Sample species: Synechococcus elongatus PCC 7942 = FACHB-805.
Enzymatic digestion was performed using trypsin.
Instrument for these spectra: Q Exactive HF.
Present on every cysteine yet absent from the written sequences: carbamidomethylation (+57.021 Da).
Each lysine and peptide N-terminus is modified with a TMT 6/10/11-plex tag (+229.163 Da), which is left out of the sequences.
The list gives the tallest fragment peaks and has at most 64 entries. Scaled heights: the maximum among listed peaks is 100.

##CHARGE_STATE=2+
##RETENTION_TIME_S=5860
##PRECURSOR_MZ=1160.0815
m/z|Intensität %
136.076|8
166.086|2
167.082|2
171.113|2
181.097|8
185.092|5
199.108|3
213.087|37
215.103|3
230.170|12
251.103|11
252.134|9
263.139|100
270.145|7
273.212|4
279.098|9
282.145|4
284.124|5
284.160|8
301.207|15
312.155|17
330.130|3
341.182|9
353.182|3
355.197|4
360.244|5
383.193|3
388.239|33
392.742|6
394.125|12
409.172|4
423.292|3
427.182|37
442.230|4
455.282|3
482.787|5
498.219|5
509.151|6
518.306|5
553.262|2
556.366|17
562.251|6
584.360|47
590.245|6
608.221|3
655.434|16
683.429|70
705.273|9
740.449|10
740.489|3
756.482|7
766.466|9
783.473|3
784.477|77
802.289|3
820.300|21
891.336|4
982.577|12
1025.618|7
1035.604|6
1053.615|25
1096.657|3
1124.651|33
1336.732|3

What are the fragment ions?
166.09 is y1 +F, 263.14 is y2 +P, 301.21 is b1 +A, 388.24 is b2 +S, 584.36 is b4 +PV, 683.43 is b5 +V, 784.48 is b6 +T, 982.58 is b8 +PT, 1053.62 is b9 +A, 1124.65 is b10 +A, 1336.73 is b12 +PD, 766.47 is b6-H2O, 1035.60 is b9-H2O, 273.21 is a1, 360.24 is a2, 556.37 is a4, 655.43 is a5, 756.48 is a6, 1025.62 is a9, 1096.66 is a10, 167.08 is int(SP-H2O), 171.11 is int(TP-CO), 181.10 is int(TP-H2O), 185.09 is int(SP), 199.11 is int(TP), 213.09 is int(PD), 215.10 is int(DV), 251.10 is int(DY-CO), 252.13 is int(PTA-H2O), 270.15 is int(PTA), 279.10 is int(DY), 284.12 is int(APD), 284.16 is int(SPV), 312.16 is int(PDV), 330.13 is int(DVD), 341.18 is int(PTAA), 383.19 is int(APDV), 394.13 is int(DYD), 427.18 is int(PDVD), 509.15 is int(DYDD), 553.26 is int(PTAAPD), 590.25 is int(PDVDY), 705.27 is int(PDVDYD), 136.08 is immonium Y, 230.17 is whole tag

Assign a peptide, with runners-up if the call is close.
ASPVVTPTAAPDVDYDDIPF (99%)